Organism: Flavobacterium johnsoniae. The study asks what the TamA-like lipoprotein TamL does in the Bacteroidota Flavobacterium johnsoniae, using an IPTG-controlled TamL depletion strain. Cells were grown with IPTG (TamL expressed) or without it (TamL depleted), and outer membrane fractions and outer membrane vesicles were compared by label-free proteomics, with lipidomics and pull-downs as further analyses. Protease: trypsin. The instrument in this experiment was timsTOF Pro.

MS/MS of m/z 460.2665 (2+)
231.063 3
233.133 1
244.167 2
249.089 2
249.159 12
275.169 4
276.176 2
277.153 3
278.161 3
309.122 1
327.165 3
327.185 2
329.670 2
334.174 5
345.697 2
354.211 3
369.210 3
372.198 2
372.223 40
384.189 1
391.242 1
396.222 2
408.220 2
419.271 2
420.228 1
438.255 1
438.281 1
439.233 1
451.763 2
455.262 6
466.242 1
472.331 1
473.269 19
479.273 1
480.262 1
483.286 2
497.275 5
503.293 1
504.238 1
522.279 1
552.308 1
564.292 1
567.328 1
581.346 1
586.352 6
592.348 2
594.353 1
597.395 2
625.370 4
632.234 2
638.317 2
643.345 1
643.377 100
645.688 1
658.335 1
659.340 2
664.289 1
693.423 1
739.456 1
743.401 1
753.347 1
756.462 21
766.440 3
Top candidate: YLGLTPGAK
Probability correct: 99%
Matched intensity: 74%; Bonds covered: 6 of 8; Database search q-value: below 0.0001; Neutral mass: 918.518 Da
Interpreted peaks:
a2+ 249.159
y3+ 275.169
b2+ 277.153
TPGA internal 327.165
b3+ 334.174
y4-H2O+ 354.211
GLTP internal 369.210
y4+ 372.223
y5-H2O+ 455.262
y5+ 473.269
y6+ 586.352
y7-H2O+ 625.370
y7+ 643.377
y8+ 756.462